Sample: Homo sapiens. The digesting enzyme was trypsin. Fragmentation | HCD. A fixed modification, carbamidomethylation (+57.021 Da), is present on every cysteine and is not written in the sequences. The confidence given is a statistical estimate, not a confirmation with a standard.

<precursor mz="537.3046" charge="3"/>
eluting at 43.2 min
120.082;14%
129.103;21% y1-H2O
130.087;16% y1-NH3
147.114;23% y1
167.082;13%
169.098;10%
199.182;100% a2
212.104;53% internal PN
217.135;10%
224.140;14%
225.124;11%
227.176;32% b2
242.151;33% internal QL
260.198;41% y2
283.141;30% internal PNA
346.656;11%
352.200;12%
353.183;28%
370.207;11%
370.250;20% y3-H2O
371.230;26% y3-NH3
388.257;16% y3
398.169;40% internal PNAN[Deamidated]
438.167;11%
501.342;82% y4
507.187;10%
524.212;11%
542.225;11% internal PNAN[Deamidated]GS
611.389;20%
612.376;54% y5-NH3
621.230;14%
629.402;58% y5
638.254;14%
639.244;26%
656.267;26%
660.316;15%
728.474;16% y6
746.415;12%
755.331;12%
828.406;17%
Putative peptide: LLPNAN[Deamidated]GSNVQLQLK (0.80); alternatively LLPN[Deamidated]ANGSNVQLQLK (0.10); alternatively LLPNANGSN[Deamidated]VQLQLK (0.05)
Positional isomers that this scan does not fully resolve.
Taxon: Homo sapiens | Measured neutral mass: 1608.892 Da